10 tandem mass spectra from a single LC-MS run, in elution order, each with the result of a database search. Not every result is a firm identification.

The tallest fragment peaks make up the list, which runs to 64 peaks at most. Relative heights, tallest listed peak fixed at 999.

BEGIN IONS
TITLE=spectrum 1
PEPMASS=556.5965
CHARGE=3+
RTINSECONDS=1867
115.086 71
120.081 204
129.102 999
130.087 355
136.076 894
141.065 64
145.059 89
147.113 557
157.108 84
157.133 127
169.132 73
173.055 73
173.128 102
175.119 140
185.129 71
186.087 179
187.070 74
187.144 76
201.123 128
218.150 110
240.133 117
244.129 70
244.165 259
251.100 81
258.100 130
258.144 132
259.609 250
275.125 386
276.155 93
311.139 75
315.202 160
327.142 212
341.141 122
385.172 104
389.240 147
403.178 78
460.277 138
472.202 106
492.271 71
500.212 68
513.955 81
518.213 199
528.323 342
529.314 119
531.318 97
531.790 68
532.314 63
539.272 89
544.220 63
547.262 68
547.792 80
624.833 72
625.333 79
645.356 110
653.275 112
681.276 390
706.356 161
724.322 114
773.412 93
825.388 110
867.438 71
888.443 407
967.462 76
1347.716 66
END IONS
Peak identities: 129.102 y1-H2O+; 130.087 y1-NH3+; 136.076 imm(Y); 145.059 internal N[+0.9840]G-CO; 147.113 y1+; 157.133 internal AL-CO; 173.055 internal N[+0.9840]G; 185.129 internal AL; 186.087 internal AN; 258.144 y2-H2O+; 259.609 b4++; 275.125 b2+; 276.155 y2+; 341.141 b5++; 385.172 b3-H2O+; 389.240 y3+; 460.277 y4+; 518.213 b4+; 531.318 y5+; 645.356 y6+; 653.275 a5+; 681.276 b5+; 773.412 y8+; 888.443 y9+
Interpretation: HHQN[+0.9840]YVN[+0.9840]GANAALEK (confidence 85%) / HHQ[+0.9840]NYVN[+0.9840]GANAALEK (confidence 10%)
Positional isomers that this scan does not fully resolve.
Calculated mass: 1666.7699 Da
Mass error: -1.4 ppm
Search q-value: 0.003
Precursor neutral mass: 1666.768 Da

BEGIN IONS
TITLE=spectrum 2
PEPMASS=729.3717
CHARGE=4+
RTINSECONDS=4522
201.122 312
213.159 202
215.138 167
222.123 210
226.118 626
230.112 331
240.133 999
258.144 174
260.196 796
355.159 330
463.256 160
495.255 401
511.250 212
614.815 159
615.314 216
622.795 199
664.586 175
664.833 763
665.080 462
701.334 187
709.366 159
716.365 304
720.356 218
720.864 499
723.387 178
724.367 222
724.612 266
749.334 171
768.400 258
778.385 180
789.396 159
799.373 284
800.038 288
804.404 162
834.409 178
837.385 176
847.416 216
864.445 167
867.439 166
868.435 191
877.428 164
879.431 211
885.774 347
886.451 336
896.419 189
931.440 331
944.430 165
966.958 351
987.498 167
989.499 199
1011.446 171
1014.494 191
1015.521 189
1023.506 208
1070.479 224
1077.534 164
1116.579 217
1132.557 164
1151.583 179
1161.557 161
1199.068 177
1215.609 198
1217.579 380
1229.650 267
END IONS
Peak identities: 226.118 internal AGP; 240.133 b2-H2O+; 258.144 b2+; 260.196 y2+; 355.159 internal PQE; 463.256 y8-CH4SO++; 495.255 y8++; 511.250 internal PQEGV; 664.586 y25++++; 664.833 y25++++ isotope; 665.080 y25++++ 2nd isotope; 724.367 parent-H2O++++; 724.612 parent-NH3++++; 768.400 b7+; 867.439 b17-H2O++; 885.774 y25+++; 931.440 y17++; 966.958 y18++; 989.499 y8+; 1014.494 y19-H2O++; 1023.506 y19++; 1161.557 y10+; 1215.609 y23++
Interpretation: EKPQEGVVIAAGPGRFDGDDRVPM[+15.9949]DIK with an M+2 precursor (confidence 80%) / EKPQEGVVIAAGPGRFDGDDRVP[+15.9949]MDIK with an M+2 precursor (confidence 10%)
Positional isomers that this scan does not fully resolve.
Precursor neutral mass: 2913.458 Da (M+2 peak)

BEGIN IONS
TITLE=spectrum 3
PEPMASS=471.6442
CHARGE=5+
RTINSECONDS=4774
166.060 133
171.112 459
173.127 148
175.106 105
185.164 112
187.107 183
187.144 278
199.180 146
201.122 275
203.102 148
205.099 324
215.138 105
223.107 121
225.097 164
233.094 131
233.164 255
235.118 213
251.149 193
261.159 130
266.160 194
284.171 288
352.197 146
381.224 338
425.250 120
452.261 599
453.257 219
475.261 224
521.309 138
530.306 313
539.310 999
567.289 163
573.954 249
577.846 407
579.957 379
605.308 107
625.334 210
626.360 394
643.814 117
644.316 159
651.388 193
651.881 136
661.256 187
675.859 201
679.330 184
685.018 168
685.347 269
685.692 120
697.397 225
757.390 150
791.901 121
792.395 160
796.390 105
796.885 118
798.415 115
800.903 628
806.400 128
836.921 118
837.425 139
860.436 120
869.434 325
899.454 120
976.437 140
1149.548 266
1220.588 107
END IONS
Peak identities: 171.112 b2+; 175.106 internal TT-CO; 187.144 internal TI-CO; 203.102 internal TT; 205.099 internal MT-CO; 215.138 internal TI; 225.097 internal HS; 233.094 internal MT; 235.118 internal PH; 251.149 internal IH; 266.160 y2-H2O+; 284.171 y2+; 352.197 internal TIH; 381.224 y3+; 452.261 y4+; 530.306 y9-H2O++; 539.310 y9++; 567.289 y5+; 579.957 y15+++; 625.334 y11++; 675.859 y12++; 685.018 y18+++; 685.347 y18+++ isotope; 757.390 y13++; 791.901 y14-H2O++; 792.395 y14-NH3++; 800.903 y14++; 860.436 y15-H2O++; 869.434 y15++
Interpretation: GIMTTIHSYTGDQR[+14.0157]VLDAPHK (confidence 75%) / GIMTTIHSYTGDQRVLD[+14.0157]APHK (confidence 5%) / none of these (confidence 20%)
Positional isomers that this scan does not fully resolve.
Precursor neutral mass: 2353.185 Da

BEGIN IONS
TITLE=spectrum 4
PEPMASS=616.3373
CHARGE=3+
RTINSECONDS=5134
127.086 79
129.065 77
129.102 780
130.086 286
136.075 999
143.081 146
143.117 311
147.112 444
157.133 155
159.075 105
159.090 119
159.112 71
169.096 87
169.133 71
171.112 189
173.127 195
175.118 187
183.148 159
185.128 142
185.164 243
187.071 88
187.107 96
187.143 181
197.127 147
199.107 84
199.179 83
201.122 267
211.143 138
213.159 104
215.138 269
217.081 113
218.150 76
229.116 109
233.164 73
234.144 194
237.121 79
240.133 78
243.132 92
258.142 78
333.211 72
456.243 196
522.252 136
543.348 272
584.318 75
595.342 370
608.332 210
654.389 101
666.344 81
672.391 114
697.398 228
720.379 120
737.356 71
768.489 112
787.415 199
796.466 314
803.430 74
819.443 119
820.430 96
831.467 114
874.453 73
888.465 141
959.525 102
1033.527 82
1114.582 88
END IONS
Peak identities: no assignments
Interpretation: not identified
Precursor neutral mass: 1845.990 Da

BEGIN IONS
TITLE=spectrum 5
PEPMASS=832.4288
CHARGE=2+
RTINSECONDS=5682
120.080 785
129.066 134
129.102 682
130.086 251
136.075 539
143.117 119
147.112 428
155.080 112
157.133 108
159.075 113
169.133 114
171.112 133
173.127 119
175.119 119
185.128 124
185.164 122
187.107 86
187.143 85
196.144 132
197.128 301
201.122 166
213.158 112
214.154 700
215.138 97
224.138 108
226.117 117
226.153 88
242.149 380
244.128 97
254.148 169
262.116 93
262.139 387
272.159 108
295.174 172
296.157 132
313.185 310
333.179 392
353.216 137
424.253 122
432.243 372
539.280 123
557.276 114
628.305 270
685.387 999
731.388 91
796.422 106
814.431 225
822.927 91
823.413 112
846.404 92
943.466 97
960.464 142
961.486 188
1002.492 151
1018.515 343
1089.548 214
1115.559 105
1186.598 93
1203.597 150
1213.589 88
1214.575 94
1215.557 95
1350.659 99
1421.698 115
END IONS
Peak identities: 120.080 imm(F); 129.066 internal AG; 129.102 y1-H2O+; 130.086 y1-NH3+; 143.117 internal VA-CO; 147.112 y1+; 155.080 internal PG; 157.133 internal IA-CO; 171.112 internal VA; 185.128 internal IA; 214.154 a2+; 224.138 b2-H2O+; 242.149 b2+; 244.128 y2-H2O+; 254.148 internal PGV; 262.116 internal FN; 262.139 y2+; 295.174 b3-H2O+; 296.157 b3-NH3+; 313.185 b3+; 333.179 y3+; 353.216 internal PGVV; 424.253 internal PGVVA; 432.243 y4+; 539.280 internal PGVVAD; 557.276 b5-NH3+; 628.305 b6-NH3+; 685.387 y7+; 796.422 y8-H2O+; 814.431 y8+; 822.927 parent-H2O++; 823.413 parent-NH3++; 960.464 b9-H2O+; 961.486 y9+; 1018.515 y10+; 1089.548 y11+; 1203.597 y12+; 1213.589 b12-H2O+; 1214.575 b12-NH3+; 1350.659 y13+; 1421.698 y14+
Interpretation: QIAFNAGFEPGVVADK with an M+1 precursor (confidence 99%)
Calculated mass: 1661.8413 Da
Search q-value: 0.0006
Precursor neutral mass: 1662.843 Da (M+1 peak)

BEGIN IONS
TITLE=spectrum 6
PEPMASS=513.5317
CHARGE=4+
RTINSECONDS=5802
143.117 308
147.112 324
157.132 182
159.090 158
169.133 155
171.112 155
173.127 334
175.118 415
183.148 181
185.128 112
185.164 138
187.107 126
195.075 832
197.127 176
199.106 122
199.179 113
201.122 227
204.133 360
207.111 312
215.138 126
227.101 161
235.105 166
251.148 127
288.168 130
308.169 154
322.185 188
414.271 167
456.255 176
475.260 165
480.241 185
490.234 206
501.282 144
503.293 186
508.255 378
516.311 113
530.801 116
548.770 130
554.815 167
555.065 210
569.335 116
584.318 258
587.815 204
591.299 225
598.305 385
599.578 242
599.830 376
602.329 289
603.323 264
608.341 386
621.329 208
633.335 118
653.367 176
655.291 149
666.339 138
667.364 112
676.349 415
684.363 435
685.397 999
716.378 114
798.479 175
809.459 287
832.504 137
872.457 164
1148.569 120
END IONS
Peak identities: 175.118 y1+; 503.293 y9++; 516.311 y4+; 653.367 y5+; 809.459 y7+
Interpretation: N[+0.9840]NEFRVAITPVGVHELVR (confidence 15%) / KMGALTVGVVTRPFNFEGK (confidence 10%) / NN[+0.9840]EFRVAITPVGVHELVR (confidence 10%) / none of these (confidence 65%)
Precursor neutral mass: 2050.098 Da

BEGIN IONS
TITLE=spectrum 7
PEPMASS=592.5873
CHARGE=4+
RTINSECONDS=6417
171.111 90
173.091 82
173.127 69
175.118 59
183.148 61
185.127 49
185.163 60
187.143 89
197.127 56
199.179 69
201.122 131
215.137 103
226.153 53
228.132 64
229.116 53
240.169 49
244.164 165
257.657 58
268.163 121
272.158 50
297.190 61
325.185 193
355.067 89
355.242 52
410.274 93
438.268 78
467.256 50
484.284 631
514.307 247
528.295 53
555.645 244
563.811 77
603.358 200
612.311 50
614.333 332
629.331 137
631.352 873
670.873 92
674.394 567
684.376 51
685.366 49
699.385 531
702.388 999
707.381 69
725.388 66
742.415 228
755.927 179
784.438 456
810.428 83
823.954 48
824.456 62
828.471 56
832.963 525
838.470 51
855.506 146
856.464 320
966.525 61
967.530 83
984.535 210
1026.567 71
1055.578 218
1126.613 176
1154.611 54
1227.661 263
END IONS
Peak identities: 171.111 internal GL; 173.091 internal TA; 187.143 internal IT-CO; 197.127 internal IT-H2O; 201.122 internal VE-CO; 215.137 internal IT; 226.153 y2-H2O+; 228.132 internal GLG; 229.116 internal VE; 244.164 y2+; 257.657 y4++; 268.163 internal PGL; 272.158 internal GIT; 325.185 internal PGLG; 355.242 b3+; 438.268 internal PGLGI; 467.256 b4-NH3+; 484.284 b4+; 514.307 y4+; 528.295 y9++; 555.645 y16+++; 563.811 y10++; 603.358 a5+; 612.311 y5-NH3+; 614.333 y11++; 629.331 y5+; 631.352 b5+; 670.873 y12++; 674.394 a6+; 684.376 b6-H2O+; 685.366 b6-NH3+; 699.385 y13++; 702.388 b6+; 725.388 y6-NH3+; 742.415 y6+; 755.927 y14++; 784.438 y15++; 823.954 y16-H2O++; 824.456 y16-NH3++; 828.471 a8+; 832.963 y16++; 838.470 y7-NH3+; 855.506 y7+; 856.464 b8+; 966.525 y8-H2O+; 967.530 y8-H2O+ isotope; 984.535 y8+; 1026.567 b10+; 1055.578 y9+; 1126.613 y10+; 1227.661 y11+
Interpretation: RVVEFAPGLGITAAEILDRNPK with an M+1 precursor (confidence 99%)
Calculated mass: 2365.3118 Da
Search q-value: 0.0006
Precursor neutral mass: 2366.320 Da (M+1 peak)

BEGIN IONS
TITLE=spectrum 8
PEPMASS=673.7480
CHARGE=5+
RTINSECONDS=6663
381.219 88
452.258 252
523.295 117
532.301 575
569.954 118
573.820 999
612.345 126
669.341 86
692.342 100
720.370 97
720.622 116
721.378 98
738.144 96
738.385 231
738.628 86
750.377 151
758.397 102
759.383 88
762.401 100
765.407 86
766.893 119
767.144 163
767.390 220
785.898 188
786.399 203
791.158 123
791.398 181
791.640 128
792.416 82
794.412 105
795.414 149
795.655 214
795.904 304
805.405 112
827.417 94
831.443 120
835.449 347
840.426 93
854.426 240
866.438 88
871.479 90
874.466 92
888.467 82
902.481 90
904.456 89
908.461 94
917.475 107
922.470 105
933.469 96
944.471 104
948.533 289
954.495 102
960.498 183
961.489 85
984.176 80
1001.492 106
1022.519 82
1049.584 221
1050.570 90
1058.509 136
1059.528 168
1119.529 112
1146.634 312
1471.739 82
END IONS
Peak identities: 381.219 y3+; 452.258 y4+; 523.295 y9-H2O++; 532.301 y9++; 569.954 y15+++; 669.341 b13-H2O++; 750.377 y13++; 785.898 y14++; 786.399 y14++ isotope; 854.426 y15++; 922.470 y25+++
Interpretation: ALN[+0.9840]DALGIERGLMTTVHAYTGDQRLVDAPHK with an M+1 precursor (confidence 75%) / ALNDALGIERGLMTTVHAYTGDQRLVDAPHK with an M+2 precursor (confidence 15%)
The extra dalton could be deamidation or an isotope peak.
Precursor neutral mass: 3363.704 Da (M+1 peak)

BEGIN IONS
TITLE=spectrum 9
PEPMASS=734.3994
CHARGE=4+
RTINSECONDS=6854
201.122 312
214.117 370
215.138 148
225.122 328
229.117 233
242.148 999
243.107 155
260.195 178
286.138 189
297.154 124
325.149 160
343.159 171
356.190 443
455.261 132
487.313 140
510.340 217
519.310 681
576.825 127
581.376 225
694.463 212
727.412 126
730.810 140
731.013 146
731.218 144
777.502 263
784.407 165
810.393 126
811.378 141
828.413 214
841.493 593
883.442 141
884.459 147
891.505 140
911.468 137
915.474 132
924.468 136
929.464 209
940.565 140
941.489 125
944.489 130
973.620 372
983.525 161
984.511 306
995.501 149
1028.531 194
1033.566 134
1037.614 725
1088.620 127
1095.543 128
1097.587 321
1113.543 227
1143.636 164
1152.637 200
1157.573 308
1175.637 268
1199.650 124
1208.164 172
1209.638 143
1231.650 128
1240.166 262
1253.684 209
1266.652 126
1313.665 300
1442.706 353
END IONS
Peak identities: 201.122 internal VT; 214.117 internal NV; 215.138 internal LT; 225.122 b2-NH3+; 229.117 internal VE; 242.148 b2+; 243.107 internal QN; 260.195 y2+; 286.138 internal VEG; 325.149 internal NVE-H2O; 343.159 internal NVE; 356.190 b3+; 455.261 b4+; 487.313 y9-CH4SO++; 510.340 y4+; 519.310 y9++; 576.825 y10++; 581.376 y5+; 694.463 y6+; 784.407 b14++; 841.493 y7+; 940.565 y8+; 973.620 y9-CH4SO+; 983.525 y17++; 1037.614 y9+; 1097.587 y19++; 1143.636 y21-CH4SO++; 1152.637 y10+; 1175.637 y21++; 1208.164 y22-CH4SO++; 1231.650 y22-NH3++; 1240.166 y22++; 1253.684 y11+
Interpretation: IQNVEGVEVTRINDLTDPVM[+15.9949]LAHLLK with an M+1 precursor (confidence 99%)
Calculated mass: 2932.5692 Da
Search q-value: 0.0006
Precursor neutral mass: 2933.568 Da (M+1 peak)

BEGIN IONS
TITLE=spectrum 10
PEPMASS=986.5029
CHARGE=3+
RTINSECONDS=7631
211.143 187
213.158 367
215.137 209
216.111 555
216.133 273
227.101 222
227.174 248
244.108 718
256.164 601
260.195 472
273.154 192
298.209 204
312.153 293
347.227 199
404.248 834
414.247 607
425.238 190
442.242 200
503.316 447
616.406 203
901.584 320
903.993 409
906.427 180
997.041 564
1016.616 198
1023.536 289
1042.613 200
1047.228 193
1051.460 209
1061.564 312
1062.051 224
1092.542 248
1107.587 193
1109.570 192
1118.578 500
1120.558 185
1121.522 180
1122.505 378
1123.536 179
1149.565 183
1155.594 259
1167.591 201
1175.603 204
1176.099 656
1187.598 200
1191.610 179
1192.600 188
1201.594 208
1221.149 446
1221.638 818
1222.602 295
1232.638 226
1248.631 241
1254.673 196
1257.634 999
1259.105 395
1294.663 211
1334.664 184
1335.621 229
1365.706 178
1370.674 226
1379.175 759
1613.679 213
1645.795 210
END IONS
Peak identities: 213.158 internal LV; 215.137 internal LT; 216.111 internal GW-CO; 216.133 internal SK; 244.108 internal GW; 256.164 b3+; 260.195 y2+; 273.154 internal GSK; 347.227 y3+; 404.248 y4+; 414.247 a4+; 442.242 b4+; 503.316 y5+; 616.406 y6+; 901.584 y9+; 903.993 y17++; 997.041 y18++; 1016.616 y10+; 1061.564 y19++; 1109.570 y20-H2O++; 1118.578 y20++; 1167.591 y21-NH3++; 1176.099 y21++; 1248.631 y22-H2O++; 1257.634 y22++; 1370.674 y24-NH3++; 1379.175 y24++
Interpretation: VVGWYDNEWGYSN[+0.9840]RLVDLTALVGSKL with an M+2 precursor (confidence 90%)
Calculated mass: 2954.4814 Da
Precursor neutral mass: 2956.487 Da (M+2 peak)

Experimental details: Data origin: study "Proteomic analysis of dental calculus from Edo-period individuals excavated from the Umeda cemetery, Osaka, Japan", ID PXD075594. Conditions of this sample: organism: Homo sapiens; material: dental calculus (archaeological). The digesting enzyme was trypsin. For these measurements the instrument was Q Exactive Plus and fragmentation was done by HCD.